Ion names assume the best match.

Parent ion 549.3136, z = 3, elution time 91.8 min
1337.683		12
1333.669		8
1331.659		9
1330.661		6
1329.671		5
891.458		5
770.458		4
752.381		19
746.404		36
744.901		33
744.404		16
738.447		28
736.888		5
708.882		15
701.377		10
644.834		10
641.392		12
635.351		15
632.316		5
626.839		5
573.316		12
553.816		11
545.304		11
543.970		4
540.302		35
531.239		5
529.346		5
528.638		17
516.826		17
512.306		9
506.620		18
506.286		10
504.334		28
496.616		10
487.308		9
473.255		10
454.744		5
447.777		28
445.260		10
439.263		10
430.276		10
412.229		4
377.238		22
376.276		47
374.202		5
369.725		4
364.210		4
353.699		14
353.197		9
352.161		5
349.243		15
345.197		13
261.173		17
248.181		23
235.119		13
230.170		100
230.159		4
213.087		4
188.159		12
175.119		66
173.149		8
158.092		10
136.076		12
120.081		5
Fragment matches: y1 = 376.276 | y2 = 504.334 | y3 = 641.392 | y4 = 738.447 | y4++ = 369.725 | y5++ = 447.777 | y7++ = 553.816 | y8++ = 635.351 | b1 = 377.238 | b2 = 540.302 | b4 = 752.381 | b5++ = 454.744 | y2-NH3 = 487.308 | y5-NH3++ = 439.263 | y7-NH3++ = 545.304 | y8-NH3++ = 626.839 | b5-NH3 = 891.458 | a1 = 349.243 | a2 = 512.306 | imm F = 120.081 | imm Y = 136.076 | whole tag = 230.170
Peptide candidates:
  (+229.16)-FYPDRPHQK(+229.16)	99%
Precursor mass error: +2.9 ppm
Explained intensity: 46%
Taxon: Homo sapiens
Measured neutral mass: 1644.919 Da

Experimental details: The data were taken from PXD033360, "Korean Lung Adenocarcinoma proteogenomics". Sample organism: Homo sapiens. The sample: material: lung tissue; clinical group: never-smoker lung adenocarcinoma without EGFR or ALK alteration; extract: tryptic peptides, high-pH reversed-phase fraction, global proteome; fraction: 12. Peptides were produced with trypsin as the protease. Run on Q Exactive, fragmented with HCD.